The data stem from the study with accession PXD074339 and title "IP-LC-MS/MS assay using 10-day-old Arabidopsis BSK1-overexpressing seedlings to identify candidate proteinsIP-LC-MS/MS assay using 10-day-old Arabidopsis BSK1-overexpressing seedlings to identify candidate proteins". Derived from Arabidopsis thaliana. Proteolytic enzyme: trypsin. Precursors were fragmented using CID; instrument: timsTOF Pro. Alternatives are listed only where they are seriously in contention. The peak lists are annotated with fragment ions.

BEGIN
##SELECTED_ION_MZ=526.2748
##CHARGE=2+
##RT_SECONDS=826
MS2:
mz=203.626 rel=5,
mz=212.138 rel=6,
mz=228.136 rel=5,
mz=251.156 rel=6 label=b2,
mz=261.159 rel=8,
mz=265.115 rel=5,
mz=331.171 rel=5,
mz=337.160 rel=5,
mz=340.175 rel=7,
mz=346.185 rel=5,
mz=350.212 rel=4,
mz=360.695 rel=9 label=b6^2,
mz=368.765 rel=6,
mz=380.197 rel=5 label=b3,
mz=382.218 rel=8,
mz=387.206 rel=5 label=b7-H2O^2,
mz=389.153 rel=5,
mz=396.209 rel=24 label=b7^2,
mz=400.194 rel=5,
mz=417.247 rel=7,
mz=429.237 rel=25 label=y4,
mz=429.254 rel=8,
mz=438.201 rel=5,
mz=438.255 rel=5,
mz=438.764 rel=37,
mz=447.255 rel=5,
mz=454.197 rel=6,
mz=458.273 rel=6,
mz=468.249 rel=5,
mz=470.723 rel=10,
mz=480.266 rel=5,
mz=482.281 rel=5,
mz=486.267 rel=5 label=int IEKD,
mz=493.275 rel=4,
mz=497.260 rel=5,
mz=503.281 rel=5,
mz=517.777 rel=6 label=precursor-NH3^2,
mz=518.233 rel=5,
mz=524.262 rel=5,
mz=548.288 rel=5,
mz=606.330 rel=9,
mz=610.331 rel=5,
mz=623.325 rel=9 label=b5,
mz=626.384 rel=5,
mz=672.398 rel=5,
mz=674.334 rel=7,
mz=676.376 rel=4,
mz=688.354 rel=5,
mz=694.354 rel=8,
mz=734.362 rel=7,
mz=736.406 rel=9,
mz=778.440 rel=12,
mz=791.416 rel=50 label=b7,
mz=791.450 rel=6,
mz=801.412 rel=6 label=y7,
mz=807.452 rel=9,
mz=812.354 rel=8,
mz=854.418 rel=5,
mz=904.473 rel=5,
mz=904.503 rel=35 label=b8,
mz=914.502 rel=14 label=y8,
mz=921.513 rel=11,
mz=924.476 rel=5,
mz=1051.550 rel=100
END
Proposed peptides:
* HIEKDPALE, very strong, 99%
PTMs: none | Chemical formula: C46H74N12O16 | Error: +0.4 ppm | Backbone bonds with an ion: 7 of 8 | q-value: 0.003 | Precursor neutral mass: 1050.535 Da | Specificity: one end was not made by the enzyme